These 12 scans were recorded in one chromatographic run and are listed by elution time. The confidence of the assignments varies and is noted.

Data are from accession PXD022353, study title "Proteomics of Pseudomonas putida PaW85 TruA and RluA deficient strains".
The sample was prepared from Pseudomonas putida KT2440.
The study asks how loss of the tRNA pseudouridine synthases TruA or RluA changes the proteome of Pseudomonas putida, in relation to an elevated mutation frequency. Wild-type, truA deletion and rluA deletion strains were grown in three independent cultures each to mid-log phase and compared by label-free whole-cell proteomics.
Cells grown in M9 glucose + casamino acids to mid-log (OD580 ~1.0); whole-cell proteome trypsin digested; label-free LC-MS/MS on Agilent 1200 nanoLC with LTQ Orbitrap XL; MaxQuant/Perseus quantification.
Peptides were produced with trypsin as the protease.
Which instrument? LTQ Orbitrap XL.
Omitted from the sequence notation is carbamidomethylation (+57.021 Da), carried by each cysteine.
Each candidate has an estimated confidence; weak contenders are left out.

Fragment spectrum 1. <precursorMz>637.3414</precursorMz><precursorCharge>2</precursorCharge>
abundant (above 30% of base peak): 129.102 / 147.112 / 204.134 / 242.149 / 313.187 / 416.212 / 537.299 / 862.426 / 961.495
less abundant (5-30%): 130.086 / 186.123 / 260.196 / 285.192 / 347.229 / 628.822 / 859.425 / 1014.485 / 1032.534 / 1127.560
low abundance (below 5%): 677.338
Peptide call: AGLAVGQSTNDLK
Reliability: 60%
Competing matches: AGLAVGQNTSDLK, probability 40%
More than one peptide fits the precursor and some of the fragments.
Observed mass: 1272.668 Da
Peak assignments, taking the likeliest candidate:
mz,ion
129.102,y1-H2O
130.086,y1-NH3
147.112,y1
242.149,b3
260.196,y2
285.192,a4
313.187,b4
628.822,p-NH3(2+)
677.338,y6
862.426,y8
961.495,y9
1014.485,b11
1032.534,y10
1127.560,b12

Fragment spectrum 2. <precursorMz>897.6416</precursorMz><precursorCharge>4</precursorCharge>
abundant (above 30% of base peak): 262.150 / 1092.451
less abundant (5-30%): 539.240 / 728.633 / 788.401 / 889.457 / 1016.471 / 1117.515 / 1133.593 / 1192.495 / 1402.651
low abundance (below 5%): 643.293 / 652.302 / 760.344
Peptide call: YRMPPDQQWTVPAGHYFMMGDNRDNSNDSR at M+2
Reliability: 90%
Mods: none; Calculated mass: 3584.5408 Da; Observed mass: 3586.537 Da (M+2 peak)
Peak assignments:
mz,ion
262.150,y2
539.240,y9(2+)
643.293,b16(3+)
652.302,b10(2+)
728.633,y19(3+)
760.344,b6
1016.471,b8
1092.451,y19(2+)
1192.495,y10
1402.651,b11

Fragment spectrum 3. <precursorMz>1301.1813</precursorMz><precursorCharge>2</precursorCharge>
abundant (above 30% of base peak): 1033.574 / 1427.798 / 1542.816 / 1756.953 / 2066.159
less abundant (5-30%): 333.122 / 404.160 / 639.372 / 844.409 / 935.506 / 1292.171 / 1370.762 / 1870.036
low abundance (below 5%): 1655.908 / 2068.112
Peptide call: MNSMAPVITIDGPSGSGKGTVAGLIAR at M+1
Reliability: 90%
Mods: none; Calculated mass: 2599.3462 Da; Observed mass: 2600.348 Da (M+1 peak)
Peak assignments:
mz,ion
333.122,b3
404.160,int(NSMA)
639.372,int(PVITID)
844.409,b8
935.506,y20(2+)
1033.574,y22(2+)
1292.171,p-NH3(2+)
1370.762,y15
1427.798,y16
1542.816,y17
1655.908,y18
1756.953,y19
1870.036,y20
2066.159,y22

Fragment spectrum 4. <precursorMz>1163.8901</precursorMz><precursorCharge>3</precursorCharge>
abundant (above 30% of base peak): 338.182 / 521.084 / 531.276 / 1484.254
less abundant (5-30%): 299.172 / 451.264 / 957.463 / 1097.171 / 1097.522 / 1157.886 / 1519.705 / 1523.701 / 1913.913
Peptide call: ISHLGYSFIHGTFKDFDGNFSWDSAKPEASK at M+1
Reliability: 60%
Observed mass: 3488.648 Da (M+1 peak)
Peak assignments:
mz,ion
338.182,b3
451.264,b4
531.276,y5
1157.886,p-NH3(3+)
1519.705,y27(2+)
1523.701,y14

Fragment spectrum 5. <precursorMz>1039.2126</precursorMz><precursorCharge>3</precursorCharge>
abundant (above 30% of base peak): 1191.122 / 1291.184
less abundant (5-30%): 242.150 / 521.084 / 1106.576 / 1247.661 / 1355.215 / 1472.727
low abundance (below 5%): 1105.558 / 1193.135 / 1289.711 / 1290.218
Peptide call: GLAYQSLPVNLLQGEQRGADYVAVNPQGR at M+2
Reliability: 30%
Competing matches: GLAYQSLPVNLLQGEQRGEGYVAVNPQGR at M+2, probability 25%
More than one peptide fits the precursor and some of the fragments.
Observed mass: 3114.616 Da (M+2 peak)
Peak assignments, taking the likeliest candidate:
mz,ion
242.150,b3
1191.122,y22(2+)
1247.661,y23(2+)
1291.184,y24(2+)
1355.215,y25(2+)

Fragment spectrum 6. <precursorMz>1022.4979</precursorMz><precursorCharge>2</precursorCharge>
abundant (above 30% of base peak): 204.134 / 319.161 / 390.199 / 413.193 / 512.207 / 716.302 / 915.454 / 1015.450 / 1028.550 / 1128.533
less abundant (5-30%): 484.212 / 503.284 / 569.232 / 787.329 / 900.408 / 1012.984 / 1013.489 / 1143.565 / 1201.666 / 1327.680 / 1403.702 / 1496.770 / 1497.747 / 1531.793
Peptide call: ATSDHGFAIDLPWELADGK at M+1
Reliability: 99%
Mods: none; Calculated mass: 2041.9745 Da; Observed mass: 2042.981 Da (M+1 peak)
Peak assignments:
mz,ion
204.134,y2
319.161,y3
390.199,y4
413.193,int(HGFA)
484.212,a5
503.284,y5
512.207,b5
569.232,b6
716.302,b7
787.329,b8
900.408,b9
915.454,y8
1012.984,p-H2O(2+)
1013.489,p-NH3(2+)
1015.450,b10
1028.550,y9
1128.533,b11
1143.565,y10
1327.680,y12
1531.793,y14

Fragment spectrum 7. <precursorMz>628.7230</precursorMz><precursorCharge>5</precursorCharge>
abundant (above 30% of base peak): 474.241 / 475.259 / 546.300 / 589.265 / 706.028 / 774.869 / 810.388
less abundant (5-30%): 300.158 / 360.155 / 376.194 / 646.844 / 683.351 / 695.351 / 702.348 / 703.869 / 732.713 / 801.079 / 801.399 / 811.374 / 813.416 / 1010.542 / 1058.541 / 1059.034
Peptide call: HQLDLEKTVIDNLAEGRDFIEIDGQNR at M+1
Reliability: 90%
Mods: none; Calculated mass: 3137.5742 Da; Observed mass: 3138.579 Da (M+1 peak)
Peak assignments:
mz,ion
474.241,y4
589.265,y5
646.844,b11(2+)
683.351,b18(3+)
695.351,b12-NH3(2+)
702.348,y6
703.869,b12(2+)
774.869,y13(2+)
810.388,y14(2+)

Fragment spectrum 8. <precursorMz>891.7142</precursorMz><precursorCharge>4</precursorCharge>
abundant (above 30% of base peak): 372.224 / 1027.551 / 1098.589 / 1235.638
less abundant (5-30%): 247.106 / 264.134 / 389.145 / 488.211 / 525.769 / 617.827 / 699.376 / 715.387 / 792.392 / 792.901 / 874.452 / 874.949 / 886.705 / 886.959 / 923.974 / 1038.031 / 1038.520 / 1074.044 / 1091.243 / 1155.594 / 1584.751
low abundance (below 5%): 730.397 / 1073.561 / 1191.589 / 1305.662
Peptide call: QYNVLVVHDLAYADIVYDGWKAPSIMQVPGAK at M+3
Reliability: 90%
Mods: none; Calculated mass: 3559.8174 Da; Observed mass: 3562.828 Da (M+3 peak)
Peak assignments:
mz,ion
264.134,a2
372.224,y4
389.145,b3-NH3
488.211,b4-NH3
525.769,b9-H2O(2+)
617.827,b11-H2O(2+)
699.376,b6-H2O
730.397,y7
792.392,b14-H2O(2+)
792.901,y15(2+)
874.452,y16(2+)
874.949,y16(2+) M+1
886.705,p-NH3(4+)
886.959,p-NH3(4+) M+1
923.974,y17(2+)
1027.551,y10
1038.031,y19(2+)
1073.561,y20(2+)
1098.589,y11
1235.638,b11-NH3
1584.751,b14-NH3

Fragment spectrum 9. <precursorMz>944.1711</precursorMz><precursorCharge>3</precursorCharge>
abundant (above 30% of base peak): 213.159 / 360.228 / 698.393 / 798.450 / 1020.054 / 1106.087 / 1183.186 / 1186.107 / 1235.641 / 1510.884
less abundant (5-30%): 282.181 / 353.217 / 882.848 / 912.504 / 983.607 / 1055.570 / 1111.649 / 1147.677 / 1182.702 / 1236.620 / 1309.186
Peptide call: VLFVCTANTLDSIPGPLLDRMEVIR at M+1
Reliability: 90%
Mods: only the fixed ones; Calculated mass: 2828.4929 Da; Observed mass: 2829.491 Da (M+1 peak)
Peak assignments:
mz,ion
213.159,b2
360.228,b3
698.393,y12(2+)
798.450,y14(2+)
912.504,y16(2+)
1020.054,y18(2+)
1055.570,y19(2+)
1106.087,y20(2+)
1186.107,y21(2+)
1235.641,y22(2+)
1309.186,y23(2+)

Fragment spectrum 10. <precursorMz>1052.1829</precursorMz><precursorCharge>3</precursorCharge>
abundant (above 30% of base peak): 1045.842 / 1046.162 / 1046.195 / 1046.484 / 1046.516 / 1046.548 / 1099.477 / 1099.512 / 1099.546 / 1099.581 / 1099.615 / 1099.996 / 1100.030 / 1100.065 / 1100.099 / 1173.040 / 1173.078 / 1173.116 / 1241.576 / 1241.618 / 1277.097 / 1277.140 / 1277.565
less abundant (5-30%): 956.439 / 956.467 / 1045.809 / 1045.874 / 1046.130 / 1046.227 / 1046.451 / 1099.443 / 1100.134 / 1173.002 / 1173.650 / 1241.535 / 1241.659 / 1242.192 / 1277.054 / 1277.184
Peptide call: EVMGAIAHFPGTVDYIISEYDRVTAEGGR at M+1
Reliability: 30%
Competing matches: EVMGAIAHFPGTVDYILGEYDRVTTEGGR at M+1, probability 30%
More than one peptide fits the precursor and some of the fragments.
Observed mass: 3153.527 Da (M+1 peak)
Peak assignments, taking the likeliest candidate:
mz,ion
956.467,b9
1045.842,p-H2O(3+)
1046.162,p-NH3(3+)
1099.546,y20(2+)
1173.078,y21(2+)
1241.618,y22(2+)
1277.140,y23(2+)

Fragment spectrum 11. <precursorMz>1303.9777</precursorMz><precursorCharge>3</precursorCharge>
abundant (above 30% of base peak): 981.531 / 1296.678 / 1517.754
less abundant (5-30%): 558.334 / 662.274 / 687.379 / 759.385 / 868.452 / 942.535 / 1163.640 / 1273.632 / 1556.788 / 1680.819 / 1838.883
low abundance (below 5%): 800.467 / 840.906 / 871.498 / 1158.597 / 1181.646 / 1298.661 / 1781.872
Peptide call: SAISSLTHAISLDPYSGEQIGTYPFDTDAALEAALQR at M+1
Reliability: 90%
Mods: none; Calculated mass: 3907.9116 Da; Observed mass: 3908.911 Da (M+1 peak)
Peak assignments:
mz,ion
558.334,y5
662.274,int(PYSGEQ)
687.379,y6
759.385,y14(2+)
800.467,y7
840.906,y15(2+)
868.452,b9
871.498,y8
942.535,y9
981.531,b10
1158.597,y11
1163.640,b12-H2O
1181.646,b12
1273.632,y12
1296.678,b13
1517.754,y14
1556.788,b15
1680.819,y15
1781.872,y16
1838.883,y17

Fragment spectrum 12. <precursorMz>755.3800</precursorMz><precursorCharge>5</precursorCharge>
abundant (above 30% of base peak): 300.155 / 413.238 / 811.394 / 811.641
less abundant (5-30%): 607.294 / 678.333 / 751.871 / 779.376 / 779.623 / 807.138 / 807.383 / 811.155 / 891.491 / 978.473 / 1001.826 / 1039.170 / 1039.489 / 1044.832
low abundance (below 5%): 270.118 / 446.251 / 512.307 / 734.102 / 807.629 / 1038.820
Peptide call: DLALVQQAFNQWHAESGRPLCQLSVMLAHTVNH at M+2
Reliability: 55%
Observed mass: 3771.864 Da (M+2 peak)
Peak assignments:
mz,ion
270.118,y2
300.155,b3
413.238,b4
512.307,b5
607.294,y5
678.333,y6
1001.826,y26(3+)